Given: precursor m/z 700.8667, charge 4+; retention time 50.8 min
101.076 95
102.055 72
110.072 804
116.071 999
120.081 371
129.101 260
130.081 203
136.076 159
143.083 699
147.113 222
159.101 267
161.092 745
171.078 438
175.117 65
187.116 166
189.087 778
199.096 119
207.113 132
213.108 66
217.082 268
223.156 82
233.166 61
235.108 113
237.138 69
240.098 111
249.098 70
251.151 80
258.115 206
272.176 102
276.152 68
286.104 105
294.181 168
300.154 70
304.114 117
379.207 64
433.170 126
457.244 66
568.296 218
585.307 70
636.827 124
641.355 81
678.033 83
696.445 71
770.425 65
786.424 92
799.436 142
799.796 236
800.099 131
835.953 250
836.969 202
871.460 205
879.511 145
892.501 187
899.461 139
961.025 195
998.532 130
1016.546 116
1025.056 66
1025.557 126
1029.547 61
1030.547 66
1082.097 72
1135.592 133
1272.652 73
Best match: STSESFIQHIVSLVHHVKE(cam)QYFK
P(correct): 0.45
Lower-ranked matches: STSESFIQHIVSLVHHVK(cam)EQYFK, 0.25
Same sequence; the site is what is uncertain.
Observed mass: 2799.438 Da
Annotation (best match): {"immonium E": 102.055, "immonium H": 110.072, "immonium F": 120.081, "immonium Y": 136.076, "y1": 147.113, "a2": 161.092, "b2-18": 171.078, "b2": 189.087, "int SF-28": 207.113, "int SE": 217.082, "int HI-28": 223.156, "int SF": 235.108, "int HI": 251.151, "int SES-18": 286.104, "y2": 294.181, "int SES": 304.114, "y8^3": 379.207, "y3": 457.244, "y8^2": 568.296, "y4": 585.307, "y9^2": 636.827, "y18^3": 770.425, "y12^2": 786.424, "y19^3": 799.436, "y13^2": 835.953, "y21^3": 871.460, "y14^2": 892.501, "y6": 899.461, "y15^2": 961.025, "y7": 998.532, "y16-17^2": 1016.546, "y16^2": 1025.056, "y16^2 M+1": 1025.557, "y8": 1135.592, "y9": 1272.652}

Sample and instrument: The sample originates from Homo sapiens. Sample conditions: strain: U2OS; material: cells; genotype: stable expression of 3xFlag-tagged C3orf33; treatment: anti-Flag affinity purification; medium: DMEM high glucose with 10% FBS; extract: anti-Flag bead eluate (3xFlag peptide competition). Proteins were cut into peptides with trypsin. Data were collected on Q Exactive.